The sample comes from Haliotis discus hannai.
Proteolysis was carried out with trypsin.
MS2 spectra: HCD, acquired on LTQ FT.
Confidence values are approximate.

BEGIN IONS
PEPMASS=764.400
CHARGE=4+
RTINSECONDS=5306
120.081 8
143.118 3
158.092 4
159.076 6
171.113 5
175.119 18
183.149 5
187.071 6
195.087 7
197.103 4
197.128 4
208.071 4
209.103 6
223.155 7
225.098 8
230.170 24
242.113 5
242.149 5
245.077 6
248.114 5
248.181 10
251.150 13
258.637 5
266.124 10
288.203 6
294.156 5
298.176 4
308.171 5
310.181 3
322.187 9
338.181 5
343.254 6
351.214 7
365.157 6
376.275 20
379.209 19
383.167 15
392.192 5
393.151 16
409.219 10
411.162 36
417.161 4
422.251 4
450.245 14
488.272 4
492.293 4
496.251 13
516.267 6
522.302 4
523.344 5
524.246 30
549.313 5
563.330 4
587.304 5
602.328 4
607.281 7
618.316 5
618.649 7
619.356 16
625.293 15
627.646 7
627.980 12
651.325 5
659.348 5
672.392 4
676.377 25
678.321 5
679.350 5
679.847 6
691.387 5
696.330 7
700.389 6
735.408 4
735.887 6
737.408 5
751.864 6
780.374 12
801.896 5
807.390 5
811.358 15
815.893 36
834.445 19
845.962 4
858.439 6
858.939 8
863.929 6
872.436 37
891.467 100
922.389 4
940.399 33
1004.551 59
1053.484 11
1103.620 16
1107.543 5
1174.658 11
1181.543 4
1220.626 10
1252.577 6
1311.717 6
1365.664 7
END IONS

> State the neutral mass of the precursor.
3053.571 Da. Working: subtract the proton mass 1.00728 from the m/z, then multiply by 4.

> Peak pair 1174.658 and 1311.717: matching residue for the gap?
Gap of 137.059 observed, consistent with residue mass 137.059 for histidine (H).

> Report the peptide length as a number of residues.
It contains 30 residues.

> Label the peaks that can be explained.
m/z 891.467: y9
m/z 1004.551: y10
m/z 872.436: b17++
m/z 411.162: b4
m/z 815.893: b16++
m/z 940.399: b9
m/z 524.246: b5
m/z 676.377: y6
m/z 834.445: y8
m/z 379.209: int ALHG
m/z 175.119: y1
m/z 1103.620: y11
m/z 393.151: b4-H2O
m/z 619.356: y5
m/z 383.167: a4
m/z 625.293: b6
m/z 811.358: b8
m/z 450.245: int QALH
m/z 496.251: a5
m/z 251.150: int HL
m/z 780.374: b15++
m/z 627.980: b18+++ iso1
m/z 1174.658: y12
m/z 1053.484: b10
m/z 409.219: y3
m/z 266.124: int HGA
m/z 322.187: y2
m/z 120.081: imm. F
m/z 225.098: int SH
m/z 627.646: b18+++
m/z 223.155: int HL-CO
m/z 1365.664: b13
m/z 195.087: int HG
m/z 607.281: b6-H2O
m/z 696.330: b7
m/z 1311.717: y13
m/z 751.864: b14++
m/z 1252.577: b12
m/z 159.076: a2
m/z 863.929: b17-NH3++
m/z 209.103: int HA
m/z 245.077: int DE
m/z 187.071: b2
m/z 171.113: int AV
m/z 392.192: y3-NH3
m/z 308.171: int LHG
m/z 678.321: b7-H2O
m/z 242.149: int IQ
m/z 659.348: y6-NH3
m/z 242.113: int SGP
m/z 651.325: b19+++
m/z 338.181: int SHL
m/z 298.176: int PLS
m/z 197.103: int SH-CO
m/z 602.328: y5-NH3
m/z 922.389: b9-H2O
m/z 1181.543: b11
m/z 522.302: y4
m/z 417.161: int TADE
m/z 158.092: y1-NH3
m/z 310.181: y5++
m/z 143.118: int AV-CO

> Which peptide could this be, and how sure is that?
DASHLTADEIQALHGALHAVIGASGPLSFR
Match probability: 99%
Lower-ranked matches: none found

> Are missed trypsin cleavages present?
No, none.

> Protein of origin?
Hemocyanin type 1 (A0A7R6RYX0), residues 24 to 53.